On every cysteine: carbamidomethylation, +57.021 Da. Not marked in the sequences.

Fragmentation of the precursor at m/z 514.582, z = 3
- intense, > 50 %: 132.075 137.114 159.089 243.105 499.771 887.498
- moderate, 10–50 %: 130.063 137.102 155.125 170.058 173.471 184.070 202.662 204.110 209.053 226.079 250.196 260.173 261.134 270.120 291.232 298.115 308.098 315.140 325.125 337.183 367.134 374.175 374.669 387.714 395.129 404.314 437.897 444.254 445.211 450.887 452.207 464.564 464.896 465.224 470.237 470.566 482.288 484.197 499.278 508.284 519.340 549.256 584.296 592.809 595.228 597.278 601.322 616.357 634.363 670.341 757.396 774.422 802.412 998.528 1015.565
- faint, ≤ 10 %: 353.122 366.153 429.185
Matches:
  NQWQLS[Phospho]ADDLK[Label:13C(6)15N(2)]K[Label:13C(6)15N(2)]	99%
PTMs: phosphorylation on S6, a heavy SILAC label on K11 and a heavy SILAC label on K12 | Molecular formula: C51[13C]12H101N14[15N]4O24P | Cleavages seen: 7 of 11 | Species: Homo sapiens | Stretches of unproven order: N1-Q2, Q4-A7
Ions assigned:
y1: 155.125
y2: 291.232
y3: 404.314
y3^2: 202.662
y4: 519.340
y4^2: 260.173
y5: 634.363
b2: 243.105
b3: 429.185
y1-18: 137.114
y5-18: 616.357
y7-98: 774.422
y7-98^2: 387.714
y8-98: 887.498
y8-98^2: 444.254
y9-98: 1015.565
y9-98^2: 508.284
y10-98^2: 601.322
b2-17: 226.079
internal WQLS[Phospho]: 595.228
immonium W: 159.089

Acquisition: Sample from Homo sapiens. The data come from Orbitrap Fusion.